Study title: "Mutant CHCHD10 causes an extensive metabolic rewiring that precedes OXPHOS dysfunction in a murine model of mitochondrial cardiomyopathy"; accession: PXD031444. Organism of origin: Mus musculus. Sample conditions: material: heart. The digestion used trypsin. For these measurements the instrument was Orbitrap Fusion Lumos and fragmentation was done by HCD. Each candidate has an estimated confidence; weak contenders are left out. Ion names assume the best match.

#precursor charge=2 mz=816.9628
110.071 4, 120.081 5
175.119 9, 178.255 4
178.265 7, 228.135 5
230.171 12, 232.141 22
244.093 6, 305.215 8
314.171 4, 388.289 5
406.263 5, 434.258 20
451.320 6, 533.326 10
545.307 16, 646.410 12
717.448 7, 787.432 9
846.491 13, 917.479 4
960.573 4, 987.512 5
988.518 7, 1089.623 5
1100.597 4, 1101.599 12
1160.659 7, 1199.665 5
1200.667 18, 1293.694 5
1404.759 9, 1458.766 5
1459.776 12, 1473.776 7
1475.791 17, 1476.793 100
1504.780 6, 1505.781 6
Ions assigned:
y1 175.119
y2 232.141
intact tag 305.215
internal-LAE 314.171
a1 406.263
b1 434.258
b2 533.326
y5 545.307
b3 646.410
b4 717.448
y7 787.432
b5 846.491
y9 987.512
y10 1100.597
y11 1199.665
Peptide matches:
- (+304.21)-EVLAELEALEGR - high
Modified residues: a TMTpro tag on the N-terminus
Molecular formula: C65[13C]7H122N16[15N]2O24
Calculated monoisotopic mass: 1631.9055 Da
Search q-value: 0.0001
Neutral mass: 1631.911 Da